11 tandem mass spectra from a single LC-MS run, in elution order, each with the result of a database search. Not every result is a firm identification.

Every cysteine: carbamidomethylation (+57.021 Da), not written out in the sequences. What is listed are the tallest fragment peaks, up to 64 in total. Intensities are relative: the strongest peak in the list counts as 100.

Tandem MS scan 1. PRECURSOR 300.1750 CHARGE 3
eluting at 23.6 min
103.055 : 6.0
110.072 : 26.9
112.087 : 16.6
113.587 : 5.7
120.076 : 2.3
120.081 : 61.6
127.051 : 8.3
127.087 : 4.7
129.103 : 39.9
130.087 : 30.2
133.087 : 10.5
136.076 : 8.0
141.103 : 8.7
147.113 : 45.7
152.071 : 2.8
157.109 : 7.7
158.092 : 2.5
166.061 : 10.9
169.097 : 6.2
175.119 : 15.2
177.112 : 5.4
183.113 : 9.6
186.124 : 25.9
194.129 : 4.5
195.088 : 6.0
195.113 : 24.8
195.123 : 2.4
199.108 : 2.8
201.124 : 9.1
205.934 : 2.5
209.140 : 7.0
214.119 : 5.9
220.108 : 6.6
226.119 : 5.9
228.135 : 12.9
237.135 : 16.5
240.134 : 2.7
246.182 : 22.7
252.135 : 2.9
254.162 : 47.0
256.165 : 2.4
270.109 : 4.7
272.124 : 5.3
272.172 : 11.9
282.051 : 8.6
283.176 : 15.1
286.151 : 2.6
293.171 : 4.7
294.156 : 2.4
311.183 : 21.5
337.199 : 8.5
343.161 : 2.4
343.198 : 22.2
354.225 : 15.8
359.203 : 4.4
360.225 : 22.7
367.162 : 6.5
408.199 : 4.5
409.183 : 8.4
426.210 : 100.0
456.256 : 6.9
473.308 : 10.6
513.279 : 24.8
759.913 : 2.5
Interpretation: RPGDLNVK (confidence 0.99)
Modified residues: none; Formula: C38H67N13O12; Calculated monoisotopic mass: 897.5032 Da; Matched intensity: 54%
What each peak is:
426.210 b4+
254.162 b2+
147.113 y1+
129.103 y1-H2O+
130.087 y1-NH3+
186.124 int. NV-CO
246.182 y2+
360.225 y3+
343.198 y3-NH3+
311.183 b3+
112.087 immonium R-NH3
237.135 b2-NH3+
228.135 int. LN
473.308 y4+
409.183 b4-NH3+
214.119 int. NV
293.171 b3-H2O+
270.109 int. PGD
408.199 b4-H2O+
343.161 int. DLN
294.156 b3-NH3+

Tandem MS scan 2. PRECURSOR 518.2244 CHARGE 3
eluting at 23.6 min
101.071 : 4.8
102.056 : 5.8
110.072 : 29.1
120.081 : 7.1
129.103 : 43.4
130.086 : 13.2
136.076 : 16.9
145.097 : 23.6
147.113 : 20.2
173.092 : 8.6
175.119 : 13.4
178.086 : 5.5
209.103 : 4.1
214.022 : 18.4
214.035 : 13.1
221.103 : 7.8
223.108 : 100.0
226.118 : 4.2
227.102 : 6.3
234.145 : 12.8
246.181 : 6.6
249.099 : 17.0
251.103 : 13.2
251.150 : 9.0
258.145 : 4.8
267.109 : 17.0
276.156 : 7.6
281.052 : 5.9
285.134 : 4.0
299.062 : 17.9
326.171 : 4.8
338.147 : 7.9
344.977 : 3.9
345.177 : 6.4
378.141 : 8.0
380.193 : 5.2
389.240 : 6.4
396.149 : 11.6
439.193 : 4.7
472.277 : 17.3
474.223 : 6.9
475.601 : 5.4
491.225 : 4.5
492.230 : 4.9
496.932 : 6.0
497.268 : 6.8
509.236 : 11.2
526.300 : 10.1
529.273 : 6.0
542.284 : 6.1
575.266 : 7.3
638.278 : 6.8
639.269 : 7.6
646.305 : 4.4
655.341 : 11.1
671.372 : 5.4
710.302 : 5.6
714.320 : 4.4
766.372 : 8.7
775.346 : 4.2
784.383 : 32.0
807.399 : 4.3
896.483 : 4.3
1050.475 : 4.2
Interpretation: TAEHFQEAM[+15.9949]EESK (confidence 0.99)
Modified residues: oxidation on M9; Formula: C64H97N17O26S; Calculated monoisotopic mass: 1551.6511 Da; Matched intensity: 33%
What each peak is:
129.103 y1-H2O+
110.072 immonium H
145.097 a2+
147.113 y1+
130.086 y1-NH3+
234.145 y2+
173.092 b2+
338.147 int. AEH
639.269 y5+
575.266 y5-CH4SO+
120.081 immonium F
474.223 y4-H2O+
345.177 y3-H2O+
102.056 immonium E
710.302 y6+
492.230 y4+
101.071 immonium Q
439.193 b4+
714.320 b6+
646.305 y6-CH4SO+
1050.475 y9-CH4SO+
775.346 y7-CH4SO+

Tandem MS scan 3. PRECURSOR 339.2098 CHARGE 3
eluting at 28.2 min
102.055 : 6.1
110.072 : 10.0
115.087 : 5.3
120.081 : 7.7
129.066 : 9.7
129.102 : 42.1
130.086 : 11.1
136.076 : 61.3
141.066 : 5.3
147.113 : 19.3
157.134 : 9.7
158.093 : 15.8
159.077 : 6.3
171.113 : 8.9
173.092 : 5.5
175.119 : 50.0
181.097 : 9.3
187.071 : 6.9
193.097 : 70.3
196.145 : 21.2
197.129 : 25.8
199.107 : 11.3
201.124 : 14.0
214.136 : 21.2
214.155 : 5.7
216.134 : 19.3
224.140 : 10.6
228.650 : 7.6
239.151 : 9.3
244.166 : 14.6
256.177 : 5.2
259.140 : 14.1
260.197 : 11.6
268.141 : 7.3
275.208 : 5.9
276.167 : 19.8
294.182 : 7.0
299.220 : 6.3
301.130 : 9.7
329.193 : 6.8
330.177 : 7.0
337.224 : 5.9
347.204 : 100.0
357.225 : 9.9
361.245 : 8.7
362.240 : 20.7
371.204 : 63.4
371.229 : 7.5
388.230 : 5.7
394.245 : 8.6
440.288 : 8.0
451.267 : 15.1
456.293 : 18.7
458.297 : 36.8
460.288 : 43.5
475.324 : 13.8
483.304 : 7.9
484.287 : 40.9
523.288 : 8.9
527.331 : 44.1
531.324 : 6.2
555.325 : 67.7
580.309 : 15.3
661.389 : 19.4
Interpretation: QIIGEISKK (confidence 0.90)
Modified residues: none; Formula: C45H82N12O14; Calculated monoisotopic mass: 1014.6073 Da; Matched intensity: 18%
What each peak is:
129.102 y1-H2O+
458.297 y4-NH3+
362.240 y3+
661.389 y6+
147.113 y1+
475.324 y4+
130.086 y1-NH3+
224.140 b2-H2O+
523.288 b5-H2O+
394.245 b4-H2O+
102.055 immonium E
337.224 b3-H2O+
275.208 y2+
214.155 a2+
Likely interfering peptide: VRDIAIATR [z=3] - y1+ 175.119, b2+ 256.177, y2+ 276.167, y3+ 347.204, b3+ 371.204, y4+ 460.288, b4+ 484.287, y5+ 531.324, b5+ 555.325

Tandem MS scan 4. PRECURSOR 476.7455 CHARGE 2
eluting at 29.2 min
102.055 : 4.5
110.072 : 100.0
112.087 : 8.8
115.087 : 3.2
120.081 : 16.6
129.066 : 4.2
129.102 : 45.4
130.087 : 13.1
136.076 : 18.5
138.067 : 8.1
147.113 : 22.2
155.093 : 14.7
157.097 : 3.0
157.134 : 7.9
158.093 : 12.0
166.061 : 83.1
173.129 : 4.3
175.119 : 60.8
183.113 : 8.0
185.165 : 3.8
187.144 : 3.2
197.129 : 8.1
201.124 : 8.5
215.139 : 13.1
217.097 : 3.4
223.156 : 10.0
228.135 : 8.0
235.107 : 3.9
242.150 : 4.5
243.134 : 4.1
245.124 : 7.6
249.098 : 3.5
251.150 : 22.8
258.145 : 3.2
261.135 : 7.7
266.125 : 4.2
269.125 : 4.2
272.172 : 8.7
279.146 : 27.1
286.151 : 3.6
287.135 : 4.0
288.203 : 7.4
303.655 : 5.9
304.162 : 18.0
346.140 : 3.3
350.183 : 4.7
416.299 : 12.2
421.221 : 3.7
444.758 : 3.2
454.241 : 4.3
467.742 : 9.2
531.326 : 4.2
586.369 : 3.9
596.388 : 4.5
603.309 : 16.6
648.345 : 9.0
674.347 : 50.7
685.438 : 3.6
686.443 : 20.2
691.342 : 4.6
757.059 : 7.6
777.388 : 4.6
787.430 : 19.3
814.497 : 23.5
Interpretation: no reliable match

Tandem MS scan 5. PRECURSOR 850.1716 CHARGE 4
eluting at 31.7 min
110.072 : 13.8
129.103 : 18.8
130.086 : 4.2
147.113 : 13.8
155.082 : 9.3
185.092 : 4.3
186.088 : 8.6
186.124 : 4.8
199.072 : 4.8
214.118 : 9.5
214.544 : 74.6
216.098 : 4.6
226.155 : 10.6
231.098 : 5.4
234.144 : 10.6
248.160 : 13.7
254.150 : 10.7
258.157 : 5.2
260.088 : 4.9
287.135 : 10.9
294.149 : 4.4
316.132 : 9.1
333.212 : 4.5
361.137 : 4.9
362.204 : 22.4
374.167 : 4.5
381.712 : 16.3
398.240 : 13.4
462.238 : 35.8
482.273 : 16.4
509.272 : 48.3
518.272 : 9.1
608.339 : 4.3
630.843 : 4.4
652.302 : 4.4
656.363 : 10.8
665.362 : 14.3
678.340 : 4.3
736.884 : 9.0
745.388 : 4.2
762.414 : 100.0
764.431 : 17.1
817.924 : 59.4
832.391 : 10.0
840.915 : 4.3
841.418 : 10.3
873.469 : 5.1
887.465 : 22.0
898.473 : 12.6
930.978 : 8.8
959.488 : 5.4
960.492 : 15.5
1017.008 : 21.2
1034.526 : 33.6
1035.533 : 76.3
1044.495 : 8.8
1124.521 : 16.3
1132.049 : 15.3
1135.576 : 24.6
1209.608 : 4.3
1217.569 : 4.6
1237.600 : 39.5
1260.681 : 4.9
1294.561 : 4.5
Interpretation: TRAPGLSSQHPKPDTTVSGDTETGQSPGVFNTK (confidence 0.99)
Modified residues: none; Formula: C143H229N43O53; Calculated monoisotopic mass: 3396.6546 Da; Matched intensity: 64%
What each peak is:
762.414 y7+
1035.533 b10+
509.272 y4+
462.238 int. VFNT
1034.526 y10+
1135.576 y11+
362.204 y3+
887.465 b17++
1017.008 b20++
129.103 y1-H2O+
381.712 y7++
1132.049 b22++
665.362 y6+
147.113 y1+
110.072 immonium H
248.160 y2+
898.473 b9+
287.135 int. TGQ
254.150 int. PGV
226.155 int. PK
155.082 int. PG
518.272 b10++
736.884 b14++
930.978 b18++
186.088 int. GQ
231.098 int. TE
959.488 b19++
258.157 b2+
1260.681 b12+
260.088 int. SGD
361.137 int. SGDT
216.098 int. SQ
374.167 int. TGQS
630.843 b12++
608.339 y5+
185.092 int. SP
678.340 b20+++
130.086 y1-NH3+
745.388 y7-NH3+

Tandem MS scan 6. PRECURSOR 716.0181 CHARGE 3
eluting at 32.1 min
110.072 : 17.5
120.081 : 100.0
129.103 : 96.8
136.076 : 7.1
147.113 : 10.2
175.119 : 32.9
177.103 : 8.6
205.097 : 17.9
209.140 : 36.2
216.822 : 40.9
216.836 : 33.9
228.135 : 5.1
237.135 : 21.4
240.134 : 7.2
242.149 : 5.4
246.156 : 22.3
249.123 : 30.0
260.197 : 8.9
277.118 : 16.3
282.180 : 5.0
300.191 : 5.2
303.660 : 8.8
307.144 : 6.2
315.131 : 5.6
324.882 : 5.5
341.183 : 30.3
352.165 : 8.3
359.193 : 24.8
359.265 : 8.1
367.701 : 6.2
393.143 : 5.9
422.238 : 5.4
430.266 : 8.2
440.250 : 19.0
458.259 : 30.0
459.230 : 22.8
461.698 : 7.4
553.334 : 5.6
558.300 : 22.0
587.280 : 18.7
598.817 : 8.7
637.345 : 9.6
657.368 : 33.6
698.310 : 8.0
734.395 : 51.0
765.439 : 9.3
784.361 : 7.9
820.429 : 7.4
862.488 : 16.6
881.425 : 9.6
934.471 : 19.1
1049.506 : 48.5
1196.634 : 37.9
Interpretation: KFGFVDAQKEDM[+15.9949]PPEHVR (confidence 0.80) or FGFVDAQKEDM[+15.9949]PPEHVRK (confidence 0.10)
The evidence is split between these peptides.
What each peak is for the leading candidate:
120.081 immonium F
734.395 y6+
175.119 y1+
359.193 y6-NH3++
110.072 immonium H
637.345 y5+
881.425 y7+
352.165 int. FGF
698.310 b12-NH3++
784.361 y13++
367.701 y6++
315.131 int. DAQ

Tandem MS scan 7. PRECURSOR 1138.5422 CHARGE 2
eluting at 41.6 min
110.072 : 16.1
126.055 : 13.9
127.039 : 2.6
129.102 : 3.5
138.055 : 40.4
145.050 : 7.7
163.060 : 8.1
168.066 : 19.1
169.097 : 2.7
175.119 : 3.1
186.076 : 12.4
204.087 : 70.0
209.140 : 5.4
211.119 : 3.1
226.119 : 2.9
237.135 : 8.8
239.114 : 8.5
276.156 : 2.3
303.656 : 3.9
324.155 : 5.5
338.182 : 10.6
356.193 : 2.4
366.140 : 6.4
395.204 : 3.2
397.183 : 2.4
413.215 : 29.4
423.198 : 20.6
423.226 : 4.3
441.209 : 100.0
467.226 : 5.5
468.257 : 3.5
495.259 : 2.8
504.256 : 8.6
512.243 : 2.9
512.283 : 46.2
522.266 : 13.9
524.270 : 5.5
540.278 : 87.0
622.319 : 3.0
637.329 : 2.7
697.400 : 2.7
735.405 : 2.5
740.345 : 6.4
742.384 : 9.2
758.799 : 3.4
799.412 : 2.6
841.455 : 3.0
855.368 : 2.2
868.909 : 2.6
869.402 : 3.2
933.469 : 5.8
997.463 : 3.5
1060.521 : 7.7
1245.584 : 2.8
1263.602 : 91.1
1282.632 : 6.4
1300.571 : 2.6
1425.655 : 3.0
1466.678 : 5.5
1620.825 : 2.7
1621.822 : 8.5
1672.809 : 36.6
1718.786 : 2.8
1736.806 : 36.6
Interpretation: TTTHVPPELGQIM[+15.9949]DSETFEK (confidence 0.90)
Modified residues: oxidation on M13; Formula: C98H154N24O36S; Calculated monoisotopic mass: 2275.0678 Da; Matched intensity: 52%
What each peak is:
441.209 b4+
540.278 b5+
512.283 a5+
1672.809 y15-CH4SO+
1736.806 y15+
413.215 a4+
423.198 b4-H2O+
110.072 immonium H
522.266 b5-H2O+
338.182 int. THV
740.345 y6+
324.155 int. PPE
524.270 y4+
423.226 y3+
129.102 y1-H2O+
622.319 int. PPELGQ
1718.786 y15-H2O+
637.329 b6+
868.909 y15++
1300.571 y11+
276.156 y2+
855.368 y7+

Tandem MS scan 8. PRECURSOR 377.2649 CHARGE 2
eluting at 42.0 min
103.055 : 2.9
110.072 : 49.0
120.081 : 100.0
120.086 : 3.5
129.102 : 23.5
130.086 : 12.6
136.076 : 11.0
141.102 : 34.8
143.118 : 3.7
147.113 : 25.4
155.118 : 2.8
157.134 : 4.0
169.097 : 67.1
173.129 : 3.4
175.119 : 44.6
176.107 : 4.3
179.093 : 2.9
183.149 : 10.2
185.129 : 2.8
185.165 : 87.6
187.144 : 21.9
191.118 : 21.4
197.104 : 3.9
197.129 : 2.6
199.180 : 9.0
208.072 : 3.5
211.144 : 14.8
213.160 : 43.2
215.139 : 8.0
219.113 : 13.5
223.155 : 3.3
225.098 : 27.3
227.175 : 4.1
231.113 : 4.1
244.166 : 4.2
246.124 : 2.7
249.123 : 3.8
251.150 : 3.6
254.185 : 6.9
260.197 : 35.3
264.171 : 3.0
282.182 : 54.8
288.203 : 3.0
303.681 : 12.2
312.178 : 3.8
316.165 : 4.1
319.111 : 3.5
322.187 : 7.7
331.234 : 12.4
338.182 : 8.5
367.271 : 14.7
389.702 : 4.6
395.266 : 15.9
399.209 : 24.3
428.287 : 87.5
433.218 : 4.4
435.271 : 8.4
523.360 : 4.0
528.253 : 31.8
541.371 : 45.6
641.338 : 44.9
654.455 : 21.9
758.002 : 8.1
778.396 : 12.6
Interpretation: VLLPAIK (confidence 0.45) or VLIPALK (confidence 0.45)
These differ only by I and L, which have the same mass.
What each peak is for the leading candidate:
185.165 a2+
428.287 y4+
282.182 int. LPA
541.371 y5+
213.160 b2+
260.197 y2+
147.113 y1+
129.102 y1-H2O+
654.455 y6+
395.266 int. LLPA
130.086 y1-NH3+
331.234 y3+

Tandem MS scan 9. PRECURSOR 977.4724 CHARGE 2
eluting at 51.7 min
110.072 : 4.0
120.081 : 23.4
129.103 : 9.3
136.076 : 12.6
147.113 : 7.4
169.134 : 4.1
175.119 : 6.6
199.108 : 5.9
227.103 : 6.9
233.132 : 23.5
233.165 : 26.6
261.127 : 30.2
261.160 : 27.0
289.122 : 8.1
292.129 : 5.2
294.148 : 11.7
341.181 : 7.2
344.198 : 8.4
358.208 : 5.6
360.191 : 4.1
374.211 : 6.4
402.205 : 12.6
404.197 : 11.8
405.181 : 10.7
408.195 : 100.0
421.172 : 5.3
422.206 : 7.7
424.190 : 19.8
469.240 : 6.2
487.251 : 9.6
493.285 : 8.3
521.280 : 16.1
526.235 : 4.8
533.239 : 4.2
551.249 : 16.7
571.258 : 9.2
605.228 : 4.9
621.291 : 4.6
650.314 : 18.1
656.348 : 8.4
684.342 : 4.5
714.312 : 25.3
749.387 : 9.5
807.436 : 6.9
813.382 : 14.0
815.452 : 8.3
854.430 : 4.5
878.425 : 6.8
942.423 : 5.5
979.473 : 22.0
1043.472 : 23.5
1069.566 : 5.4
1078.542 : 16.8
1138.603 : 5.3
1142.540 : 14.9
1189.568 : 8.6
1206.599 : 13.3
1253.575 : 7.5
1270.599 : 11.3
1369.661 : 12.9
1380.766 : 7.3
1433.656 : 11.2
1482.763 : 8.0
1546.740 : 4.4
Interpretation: FIM[+15.9949]LYQVTEVYEQM[+15.9949]K (confidence 0.99)
Modified residues: oxidation on M3 and oxidation on M14; Formula: C89H136N18O27S2; Calculated monoisotopic mass: 1952.9264 Da; Matched intensity: 82%
What each peak is:
408.195 b3+
261.127 int. IM[+15.9949]
261.160 b2+
233.165 a2+
714.312 y5+
1043.472 y8+
233.132 int. IM[+15.9949]-CO
120.081 immonium F
979.473 y8-CH4SO+
424.190 int. M[+15.9949]LY
650.314 y5-CH4SO+
1078.542 y9-CH4SO+
551.249 y4+
521.280 b4+
1142.540 y9+
813.382 y6+
1206.599 y10-CH4SO+
1369.661 y11-CH4SO+
136.076 immonium Y
404.197 y3-H2O+
294.148 y2+
1270.599 y10+
1433.656 y11+
405.181 y3-NH3+
487.251 y4-CH4SO+
749.387 y6-CH4SO+
129.103 y1-H2O+
656.348 a5+
344.198 b3-CH4SO+
493.285 a4+
422.206 y3+
1253.575 y10-NH3+
147.113 y1+
878.425 y7-CH4SO+
374.211 int. IM[+15.9949]L
358.208 y3-CH4SO+
942.423 y7+
421.172 int. YEQ
292.129 int. YQ
684.342 b5+
1546.740 y12+
533.239 y4-H2O+

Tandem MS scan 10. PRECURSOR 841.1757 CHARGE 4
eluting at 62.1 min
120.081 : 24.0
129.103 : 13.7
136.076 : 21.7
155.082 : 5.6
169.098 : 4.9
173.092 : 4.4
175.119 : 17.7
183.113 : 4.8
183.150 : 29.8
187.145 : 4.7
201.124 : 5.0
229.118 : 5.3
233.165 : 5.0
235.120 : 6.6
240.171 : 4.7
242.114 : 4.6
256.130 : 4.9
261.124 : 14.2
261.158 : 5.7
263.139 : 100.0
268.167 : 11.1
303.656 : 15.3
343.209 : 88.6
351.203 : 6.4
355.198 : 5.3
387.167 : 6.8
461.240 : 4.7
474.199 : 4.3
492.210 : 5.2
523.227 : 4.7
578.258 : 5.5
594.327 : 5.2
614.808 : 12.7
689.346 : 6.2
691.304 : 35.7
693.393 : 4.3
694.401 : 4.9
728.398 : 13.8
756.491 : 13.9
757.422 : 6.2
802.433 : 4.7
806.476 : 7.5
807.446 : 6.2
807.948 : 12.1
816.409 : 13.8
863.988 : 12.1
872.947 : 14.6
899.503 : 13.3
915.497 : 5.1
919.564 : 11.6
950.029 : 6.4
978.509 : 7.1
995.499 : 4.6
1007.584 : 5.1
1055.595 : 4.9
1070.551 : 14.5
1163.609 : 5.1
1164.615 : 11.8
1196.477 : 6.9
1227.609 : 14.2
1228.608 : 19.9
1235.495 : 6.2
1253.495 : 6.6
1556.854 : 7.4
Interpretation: GTGGGPGGPEGGDAEGPITALTFLYLPRPPADPAR (confidence 0.60)
What each peak is:
343.209 y3+
120.081 immonium F
136.076 immonium Y
175.119 y1+
899.503 y16++
863.988 y15++
268.167 int. GPI
1196.477 b15+
1253.495 b16+
950.029 y17++
807.446 y14++
1235.495 b16-H2O+
523.227 b8-H2O+

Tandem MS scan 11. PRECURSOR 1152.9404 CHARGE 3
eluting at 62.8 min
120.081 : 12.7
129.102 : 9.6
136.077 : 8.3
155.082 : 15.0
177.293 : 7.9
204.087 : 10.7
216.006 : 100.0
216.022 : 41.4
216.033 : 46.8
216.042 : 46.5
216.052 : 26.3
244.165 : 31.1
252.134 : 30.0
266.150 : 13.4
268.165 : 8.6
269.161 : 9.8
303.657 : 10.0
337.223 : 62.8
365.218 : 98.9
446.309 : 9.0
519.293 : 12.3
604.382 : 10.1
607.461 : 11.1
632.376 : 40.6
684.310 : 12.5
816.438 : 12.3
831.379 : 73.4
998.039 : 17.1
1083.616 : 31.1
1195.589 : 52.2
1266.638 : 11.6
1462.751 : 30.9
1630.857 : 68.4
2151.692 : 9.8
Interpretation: HNPYTAFPPAVPGLPPGLPPAVSFGSLQGAFQPK (confidence 0.60)
What each peak is:
365.218 int. PPAV
831.379 b7+
1630.857 y16+
1195.589 b11+
244.165 y2+
1462.751 b14+
252.134 int. PPG
998.039 y20++
266.150 int. PPA
120.081 immonium F
684.310 b6+
519.293 y4+
1266.638 y12+
129.102 y1-H2O+
268.165 int. PAV
136.077 immonium Y

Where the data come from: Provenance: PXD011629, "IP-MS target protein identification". Monoclonal antibodies were used to immunoprecipitate their target proteins from cell culture extracts, maize or zebrafish tissue lysates. The specific bands, identified by comparison with a negative antibody control on SDS-PAGE and Western blot, were excised and analysed by LC-MS/MS to identify the antigen. Digestion protease: trypsin. Frag. method: HCD.